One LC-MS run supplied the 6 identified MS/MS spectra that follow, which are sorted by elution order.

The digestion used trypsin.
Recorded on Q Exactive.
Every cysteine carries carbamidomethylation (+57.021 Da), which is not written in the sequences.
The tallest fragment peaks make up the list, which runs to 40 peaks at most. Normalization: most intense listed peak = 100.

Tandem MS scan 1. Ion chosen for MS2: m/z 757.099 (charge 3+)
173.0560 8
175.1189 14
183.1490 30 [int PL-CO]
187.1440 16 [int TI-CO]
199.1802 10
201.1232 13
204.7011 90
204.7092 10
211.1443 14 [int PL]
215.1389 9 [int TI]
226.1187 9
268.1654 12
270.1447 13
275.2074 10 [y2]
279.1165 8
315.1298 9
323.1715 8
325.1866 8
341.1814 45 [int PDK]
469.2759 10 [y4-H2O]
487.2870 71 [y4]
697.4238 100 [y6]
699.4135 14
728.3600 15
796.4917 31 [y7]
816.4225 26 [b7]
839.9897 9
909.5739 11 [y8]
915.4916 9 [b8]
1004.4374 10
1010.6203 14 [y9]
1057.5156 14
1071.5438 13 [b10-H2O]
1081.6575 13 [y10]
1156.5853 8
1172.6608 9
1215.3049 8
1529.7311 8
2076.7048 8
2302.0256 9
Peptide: KLEGPYQVSSVATIVPLPDKK, probability 90%
Modified residues: none

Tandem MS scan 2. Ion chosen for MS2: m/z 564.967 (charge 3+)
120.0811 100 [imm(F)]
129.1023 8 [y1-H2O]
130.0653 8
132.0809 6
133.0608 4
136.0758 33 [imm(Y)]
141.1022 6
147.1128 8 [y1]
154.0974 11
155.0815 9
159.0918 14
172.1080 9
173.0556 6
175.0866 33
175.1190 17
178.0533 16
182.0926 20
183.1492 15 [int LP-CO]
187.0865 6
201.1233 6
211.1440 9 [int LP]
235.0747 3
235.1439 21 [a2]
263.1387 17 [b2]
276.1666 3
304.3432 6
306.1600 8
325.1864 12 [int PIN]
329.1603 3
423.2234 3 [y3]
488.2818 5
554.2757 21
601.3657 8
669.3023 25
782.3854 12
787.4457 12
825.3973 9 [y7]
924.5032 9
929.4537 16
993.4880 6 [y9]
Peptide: VYLPINPATSDVFEK, probability 90%
Modified residues: none

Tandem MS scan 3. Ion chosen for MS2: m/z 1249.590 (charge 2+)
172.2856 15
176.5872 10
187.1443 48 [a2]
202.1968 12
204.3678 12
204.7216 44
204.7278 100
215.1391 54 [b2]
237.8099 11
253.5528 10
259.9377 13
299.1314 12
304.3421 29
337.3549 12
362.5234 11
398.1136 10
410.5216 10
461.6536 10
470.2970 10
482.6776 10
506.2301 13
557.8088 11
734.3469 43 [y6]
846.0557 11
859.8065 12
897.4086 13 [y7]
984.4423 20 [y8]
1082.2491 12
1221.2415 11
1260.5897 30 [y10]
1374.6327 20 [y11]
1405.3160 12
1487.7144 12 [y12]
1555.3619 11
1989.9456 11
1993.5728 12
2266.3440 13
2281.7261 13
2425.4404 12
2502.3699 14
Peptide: TILSSCWYLNYISYGQDWTK, probability 90%
Modified residues: only the fixed ones

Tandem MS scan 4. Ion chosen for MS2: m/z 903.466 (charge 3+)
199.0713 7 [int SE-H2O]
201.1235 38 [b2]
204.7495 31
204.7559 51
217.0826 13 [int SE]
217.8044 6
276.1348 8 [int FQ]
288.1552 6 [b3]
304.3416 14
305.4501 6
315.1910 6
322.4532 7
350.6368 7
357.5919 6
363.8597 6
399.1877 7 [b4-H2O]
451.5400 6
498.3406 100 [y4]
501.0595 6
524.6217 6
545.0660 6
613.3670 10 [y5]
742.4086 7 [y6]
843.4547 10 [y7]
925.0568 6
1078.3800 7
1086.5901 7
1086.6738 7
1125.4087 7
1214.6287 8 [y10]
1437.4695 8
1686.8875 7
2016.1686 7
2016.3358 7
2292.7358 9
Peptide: SLSEFQQALNTFKEELTEDPIIR, probability 90%
Modified residues: none

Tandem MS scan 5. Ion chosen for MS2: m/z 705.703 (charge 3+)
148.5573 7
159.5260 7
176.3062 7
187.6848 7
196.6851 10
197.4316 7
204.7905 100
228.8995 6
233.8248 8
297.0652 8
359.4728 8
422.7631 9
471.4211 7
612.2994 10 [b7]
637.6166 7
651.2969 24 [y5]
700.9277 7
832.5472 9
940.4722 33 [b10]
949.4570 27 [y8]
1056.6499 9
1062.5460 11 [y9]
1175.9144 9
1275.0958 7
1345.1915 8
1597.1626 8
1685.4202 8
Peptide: IPGATGDLSQLLNAICCAIK, probability 90%
Modified residues: only the fixed ones

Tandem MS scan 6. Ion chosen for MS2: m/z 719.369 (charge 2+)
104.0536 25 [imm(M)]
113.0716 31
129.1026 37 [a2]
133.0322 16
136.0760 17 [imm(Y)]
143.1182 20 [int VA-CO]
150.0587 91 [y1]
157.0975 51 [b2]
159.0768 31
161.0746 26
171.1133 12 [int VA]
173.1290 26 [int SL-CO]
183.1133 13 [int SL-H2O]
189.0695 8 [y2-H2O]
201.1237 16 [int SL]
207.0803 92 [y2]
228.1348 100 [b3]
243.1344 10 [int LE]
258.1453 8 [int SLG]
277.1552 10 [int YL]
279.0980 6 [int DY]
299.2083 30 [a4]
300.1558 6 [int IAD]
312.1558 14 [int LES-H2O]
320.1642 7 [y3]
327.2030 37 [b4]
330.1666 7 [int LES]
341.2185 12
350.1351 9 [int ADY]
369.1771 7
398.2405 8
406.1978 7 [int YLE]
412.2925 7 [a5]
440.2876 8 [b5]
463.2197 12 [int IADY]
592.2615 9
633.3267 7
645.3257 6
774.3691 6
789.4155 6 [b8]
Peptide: GVAVIADYLESLGM, probability 99%
Modified residues: none